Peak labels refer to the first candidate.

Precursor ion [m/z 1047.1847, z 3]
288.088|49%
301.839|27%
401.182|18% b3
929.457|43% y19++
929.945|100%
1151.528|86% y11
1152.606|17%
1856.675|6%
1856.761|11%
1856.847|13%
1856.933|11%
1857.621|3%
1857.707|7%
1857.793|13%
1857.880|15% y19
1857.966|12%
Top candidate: [Acetyl]-MNIPWPTLSSIPPAPSSGLPTETTTDTTGK
Confidence: 0.60
Neutral mass: 3138.532 Da

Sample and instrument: The sample was obtained from Sordaria macrospora. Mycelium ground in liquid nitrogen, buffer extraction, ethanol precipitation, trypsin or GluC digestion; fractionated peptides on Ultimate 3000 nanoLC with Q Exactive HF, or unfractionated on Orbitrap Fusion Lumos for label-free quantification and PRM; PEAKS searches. Conditions of this sample: strain: R19027 (wild type); genotype: wild type; genome: PRJNA391581; material: mycelium; time: 7 days; medium: BMM liquid medium; method: trypsin digestion, pH 8. The peptides result from digestion with trypsin.